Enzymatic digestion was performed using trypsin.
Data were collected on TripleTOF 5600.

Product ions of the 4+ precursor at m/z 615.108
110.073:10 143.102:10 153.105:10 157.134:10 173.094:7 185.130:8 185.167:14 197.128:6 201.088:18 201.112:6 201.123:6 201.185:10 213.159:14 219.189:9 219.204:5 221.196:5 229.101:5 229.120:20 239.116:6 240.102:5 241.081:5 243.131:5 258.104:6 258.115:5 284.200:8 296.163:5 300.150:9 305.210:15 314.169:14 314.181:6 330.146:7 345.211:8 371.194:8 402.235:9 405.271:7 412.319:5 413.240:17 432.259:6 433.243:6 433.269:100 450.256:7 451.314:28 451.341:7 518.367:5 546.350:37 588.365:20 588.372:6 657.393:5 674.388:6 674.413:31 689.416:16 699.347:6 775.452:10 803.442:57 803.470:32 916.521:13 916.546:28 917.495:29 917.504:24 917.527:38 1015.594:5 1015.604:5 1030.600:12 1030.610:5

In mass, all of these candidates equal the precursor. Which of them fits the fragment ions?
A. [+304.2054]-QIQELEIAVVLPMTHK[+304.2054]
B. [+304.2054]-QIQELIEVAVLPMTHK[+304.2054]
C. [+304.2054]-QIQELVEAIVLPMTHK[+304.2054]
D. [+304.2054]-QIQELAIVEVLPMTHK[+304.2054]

Option C.

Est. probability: 99%
Fragment matches: b1 at 433.269 | y4-17 at 803.442 | y5 at 917.527 | b2 at 546.350 | b4 at 803.470 | b3 at 674.413 | b5 at 916.546 | y1 at 451.314 | internal-EA at 201.088 | internal-LVEA at 413.240 | y3 at 689.416 | whole tag at 305.210 | internal-LV at 213.159 | internal-EAI at 314.169 | y6 at 1030.600 | immonium H at 110.073 | a4 at 775.452 | y3(2+) at 345.211 | a1 at 405.271 | internal-PMT at 330.146 | y5-18(2+) at 450.256 | y2 at 588.372 | y9(2+) at 657.393 | b6 at 1015.604 | internal-EL at 243.131 | a2 at 518.367 | internal-PM at 229.101